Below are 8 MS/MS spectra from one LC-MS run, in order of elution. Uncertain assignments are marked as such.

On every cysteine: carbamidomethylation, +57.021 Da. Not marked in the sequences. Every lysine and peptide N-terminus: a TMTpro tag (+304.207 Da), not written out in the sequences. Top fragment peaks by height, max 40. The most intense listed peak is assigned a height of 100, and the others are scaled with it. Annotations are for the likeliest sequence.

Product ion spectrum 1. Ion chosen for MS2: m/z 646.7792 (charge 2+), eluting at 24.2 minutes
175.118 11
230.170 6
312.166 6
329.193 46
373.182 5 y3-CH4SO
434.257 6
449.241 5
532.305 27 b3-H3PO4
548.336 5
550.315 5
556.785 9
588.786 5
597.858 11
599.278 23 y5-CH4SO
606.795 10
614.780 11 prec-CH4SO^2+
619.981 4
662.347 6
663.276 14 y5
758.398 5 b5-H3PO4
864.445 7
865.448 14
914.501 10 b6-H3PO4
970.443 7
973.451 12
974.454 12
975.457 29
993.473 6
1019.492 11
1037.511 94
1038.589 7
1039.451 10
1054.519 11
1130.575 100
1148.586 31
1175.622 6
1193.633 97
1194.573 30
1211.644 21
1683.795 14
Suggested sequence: SAS(+79.97)PERM(+15.99)D 0.75; else S(+79.97)ASPERM(+15.99)D 0.15
Protein's organism: Mus musculus

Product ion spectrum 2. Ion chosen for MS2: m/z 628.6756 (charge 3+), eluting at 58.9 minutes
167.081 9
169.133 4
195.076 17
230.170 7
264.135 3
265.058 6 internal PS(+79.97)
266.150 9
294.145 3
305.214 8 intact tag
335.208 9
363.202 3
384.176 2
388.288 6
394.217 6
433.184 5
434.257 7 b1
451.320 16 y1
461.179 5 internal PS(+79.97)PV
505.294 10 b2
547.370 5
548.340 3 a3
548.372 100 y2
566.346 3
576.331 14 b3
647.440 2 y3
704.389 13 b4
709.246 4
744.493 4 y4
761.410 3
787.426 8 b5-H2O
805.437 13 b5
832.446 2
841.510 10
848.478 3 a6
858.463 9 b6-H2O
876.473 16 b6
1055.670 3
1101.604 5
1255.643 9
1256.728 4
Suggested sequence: EAAQTAPS(+79.97)PVPK 0.99
Intensity explained: 65% | Protein's organism: Mus musculus

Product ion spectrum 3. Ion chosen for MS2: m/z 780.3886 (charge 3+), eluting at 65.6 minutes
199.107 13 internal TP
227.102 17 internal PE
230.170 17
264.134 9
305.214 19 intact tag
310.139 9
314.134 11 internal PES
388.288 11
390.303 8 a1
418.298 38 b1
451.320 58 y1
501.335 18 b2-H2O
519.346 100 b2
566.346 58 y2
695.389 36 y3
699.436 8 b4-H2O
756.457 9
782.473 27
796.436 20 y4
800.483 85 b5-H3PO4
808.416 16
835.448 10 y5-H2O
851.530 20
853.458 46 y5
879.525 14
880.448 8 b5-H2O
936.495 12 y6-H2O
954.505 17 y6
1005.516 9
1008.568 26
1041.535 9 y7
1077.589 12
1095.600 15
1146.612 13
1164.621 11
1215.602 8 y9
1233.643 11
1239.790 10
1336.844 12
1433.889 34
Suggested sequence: LTPTT(+79.97)PESSSTGTEDK 0.65; else LTPT(+79.97)TPESSSTGTEDK 0.35
Protein's organism: Mus musculus

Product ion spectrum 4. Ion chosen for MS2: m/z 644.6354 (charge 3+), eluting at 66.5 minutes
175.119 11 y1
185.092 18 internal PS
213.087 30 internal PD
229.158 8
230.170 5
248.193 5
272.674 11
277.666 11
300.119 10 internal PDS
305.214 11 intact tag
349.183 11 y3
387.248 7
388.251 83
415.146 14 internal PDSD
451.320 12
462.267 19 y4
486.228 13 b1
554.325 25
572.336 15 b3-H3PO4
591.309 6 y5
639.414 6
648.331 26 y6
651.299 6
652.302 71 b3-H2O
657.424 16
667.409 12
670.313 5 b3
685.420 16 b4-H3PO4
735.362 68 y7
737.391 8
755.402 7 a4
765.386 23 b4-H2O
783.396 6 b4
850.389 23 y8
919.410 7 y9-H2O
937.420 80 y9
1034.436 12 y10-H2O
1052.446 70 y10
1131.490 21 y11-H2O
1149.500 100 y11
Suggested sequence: T(+79.97)PSLPDSDSGELSSR 0.99
Intensity explained: 76% | Protein's organism: Mus musculus

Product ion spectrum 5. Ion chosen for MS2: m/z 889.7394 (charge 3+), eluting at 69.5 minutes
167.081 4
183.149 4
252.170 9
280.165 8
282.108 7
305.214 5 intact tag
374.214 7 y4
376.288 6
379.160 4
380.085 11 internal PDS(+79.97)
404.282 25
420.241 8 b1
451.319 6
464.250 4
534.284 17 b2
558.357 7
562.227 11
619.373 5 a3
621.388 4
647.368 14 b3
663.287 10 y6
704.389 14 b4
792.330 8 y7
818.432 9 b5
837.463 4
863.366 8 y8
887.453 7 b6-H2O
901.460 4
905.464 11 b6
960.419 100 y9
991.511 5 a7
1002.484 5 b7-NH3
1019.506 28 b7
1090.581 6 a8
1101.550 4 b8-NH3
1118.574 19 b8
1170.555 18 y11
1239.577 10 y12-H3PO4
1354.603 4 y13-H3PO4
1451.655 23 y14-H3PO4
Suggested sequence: DNLGNSNVPDS(+79.97)PIPAECEAAGR 0.99
Intensity explained: 77% | Protein's organism: Mus musculus

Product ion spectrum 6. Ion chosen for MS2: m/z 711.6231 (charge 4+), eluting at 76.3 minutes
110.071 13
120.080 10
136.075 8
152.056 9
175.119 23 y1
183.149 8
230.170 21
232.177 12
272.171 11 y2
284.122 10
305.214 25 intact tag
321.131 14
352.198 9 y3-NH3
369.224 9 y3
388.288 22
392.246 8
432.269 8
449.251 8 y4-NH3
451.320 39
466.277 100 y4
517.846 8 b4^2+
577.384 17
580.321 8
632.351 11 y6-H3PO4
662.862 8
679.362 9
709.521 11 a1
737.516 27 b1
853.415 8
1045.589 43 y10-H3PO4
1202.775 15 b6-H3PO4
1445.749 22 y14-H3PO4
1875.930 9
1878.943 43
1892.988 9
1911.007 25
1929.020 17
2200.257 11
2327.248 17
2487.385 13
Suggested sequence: KPLSVS(+79.97)PSTDGLRSPS(+79.97)PPPR 0.70; else KPLSVS(+79.97)PSTDGLRS(+79.97)PSPPPR 0.15

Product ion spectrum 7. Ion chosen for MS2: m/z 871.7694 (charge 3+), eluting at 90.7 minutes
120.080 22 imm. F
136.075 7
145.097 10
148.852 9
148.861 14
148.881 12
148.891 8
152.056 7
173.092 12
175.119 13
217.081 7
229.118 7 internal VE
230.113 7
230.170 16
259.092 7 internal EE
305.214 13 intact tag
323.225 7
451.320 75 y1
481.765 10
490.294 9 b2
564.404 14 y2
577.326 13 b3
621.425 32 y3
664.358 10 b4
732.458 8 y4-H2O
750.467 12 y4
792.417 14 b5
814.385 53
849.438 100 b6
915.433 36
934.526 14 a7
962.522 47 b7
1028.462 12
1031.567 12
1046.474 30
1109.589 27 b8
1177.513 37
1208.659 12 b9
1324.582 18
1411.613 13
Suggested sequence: GQSSQGLFVEETS(+79.97)EEGLK 0.55; else GQSSQGLFVEET(+79.97)SEEGLK 0.45
Protein's organism: Mus musculus

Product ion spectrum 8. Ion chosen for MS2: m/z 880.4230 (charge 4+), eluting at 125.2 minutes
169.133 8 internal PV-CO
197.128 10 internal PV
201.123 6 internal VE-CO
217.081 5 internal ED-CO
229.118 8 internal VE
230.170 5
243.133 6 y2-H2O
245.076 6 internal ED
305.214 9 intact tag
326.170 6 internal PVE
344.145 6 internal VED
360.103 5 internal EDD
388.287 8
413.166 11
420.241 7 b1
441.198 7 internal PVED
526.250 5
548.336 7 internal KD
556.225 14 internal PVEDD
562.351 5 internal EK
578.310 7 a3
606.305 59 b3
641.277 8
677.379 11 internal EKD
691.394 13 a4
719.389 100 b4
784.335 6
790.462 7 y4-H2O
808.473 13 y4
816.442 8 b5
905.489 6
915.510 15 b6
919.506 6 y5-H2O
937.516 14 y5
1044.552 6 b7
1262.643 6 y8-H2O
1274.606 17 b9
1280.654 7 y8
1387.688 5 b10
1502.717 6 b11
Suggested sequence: DGELPVEDDIDLS(+79.97)DVELDDLEKDEL 0.99
Intensity explained: 89% | Protein's organism: Mus musculus

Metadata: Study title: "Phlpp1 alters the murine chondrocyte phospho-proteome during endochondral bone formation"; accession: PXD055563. Species: Mus musculus. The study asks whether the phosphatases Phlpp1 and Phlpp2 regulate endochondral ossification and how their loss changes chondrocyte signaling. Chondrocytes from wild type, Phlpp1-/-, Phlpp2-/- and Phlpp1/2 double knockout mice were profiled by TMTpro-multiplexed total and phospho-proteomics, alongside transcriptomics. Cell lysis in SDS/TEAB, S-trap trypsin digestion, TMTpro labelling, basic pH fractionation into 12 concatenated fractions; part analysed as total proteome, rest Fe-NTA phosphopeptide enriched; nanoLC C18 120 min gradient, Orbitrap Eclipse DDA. Sample details: material: chondrocytes; extract: phosphopeptide enriched (Fe-NTA); fraction: 04. The digesting enzyme was trypsin.